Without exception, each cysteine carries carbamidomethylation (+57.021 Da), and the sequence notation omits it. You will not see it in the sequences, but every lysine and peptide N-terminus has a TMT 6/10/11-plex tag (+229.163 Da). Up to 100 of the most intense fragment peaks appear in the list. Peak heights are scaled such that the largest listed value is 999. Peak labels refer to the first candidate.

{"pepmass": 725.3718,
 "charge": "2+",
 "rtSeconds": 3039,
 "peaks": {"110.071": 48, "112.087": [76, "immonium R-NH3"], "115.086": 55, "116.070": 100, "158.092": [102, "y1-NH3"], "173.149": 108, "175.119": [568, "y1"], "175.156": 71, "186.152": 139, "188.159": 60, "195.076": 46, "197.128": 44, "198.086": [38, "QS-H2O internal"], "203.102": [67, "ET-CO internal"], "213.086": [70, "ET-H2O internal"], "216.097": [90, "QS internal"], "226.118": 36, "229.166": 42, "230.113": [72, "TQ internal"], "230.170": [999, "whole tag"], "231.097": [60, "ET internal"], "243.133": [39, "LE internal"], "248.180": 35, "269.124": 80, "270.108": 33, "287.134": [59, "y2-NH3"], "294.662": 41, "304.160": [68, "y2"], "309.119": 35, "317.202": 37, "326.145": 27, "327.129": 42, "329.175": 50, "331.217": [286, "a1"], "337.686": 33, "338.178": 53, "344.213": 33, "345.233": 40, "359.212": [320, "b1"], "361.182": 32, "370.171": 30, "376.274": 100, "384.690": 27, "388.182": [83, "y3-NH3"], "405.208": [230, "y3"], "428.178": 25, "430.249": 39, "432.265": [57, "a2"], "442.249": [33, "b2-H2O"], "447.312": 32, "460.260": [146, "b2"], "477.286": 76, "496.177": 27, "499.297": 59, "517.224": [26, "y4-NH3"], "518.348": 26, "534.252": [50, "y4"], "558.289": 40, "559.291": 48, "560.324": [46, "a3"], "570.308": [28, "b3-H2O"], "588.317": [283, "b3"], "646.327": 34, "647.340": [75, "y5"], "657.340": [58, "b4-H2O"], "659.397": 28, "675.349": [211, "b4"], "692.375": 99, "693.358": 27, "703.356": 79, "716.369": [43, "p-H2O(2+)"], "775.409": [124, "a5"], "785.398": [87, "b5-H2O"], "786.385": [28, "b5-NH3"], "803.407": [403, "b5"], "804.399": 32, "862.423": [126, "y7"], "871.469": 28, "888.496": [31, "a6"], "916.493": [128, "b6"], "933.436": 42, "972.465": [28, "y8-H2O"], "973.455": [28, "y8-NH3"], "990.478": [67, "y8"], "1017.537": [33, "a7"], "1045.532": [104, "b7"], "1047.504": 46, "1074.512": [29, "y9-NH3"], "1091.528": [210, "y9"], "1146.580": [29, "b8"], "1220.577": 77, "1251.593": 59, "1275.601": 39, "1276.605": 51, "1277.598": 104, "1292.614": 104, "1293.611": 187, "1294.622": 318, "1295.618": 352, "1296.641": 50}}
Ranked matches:
1) ETQSQLETER (99%)
Mods: only the fixed ones; Precursor mass error: -1.3 ppm; Explained intensity: 61%; Backbone bonds with an ion: 9 of 9; Protein: Desmoplakin (DSP, P15924); Location: 1923-1932; Neutral mass: 1448.729 Da

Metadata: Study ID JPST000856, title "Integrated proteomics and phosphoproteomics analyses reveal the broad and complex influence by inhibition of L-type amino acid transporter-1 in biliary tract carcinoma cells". The specimen is from Homo sapiens. Sample details: strain: HuCCT1; material: biliary tract cancer cells; extract: whole proteome. The sample was digested using trypsin. Tandem mass spectra were obtained on Q Exactive.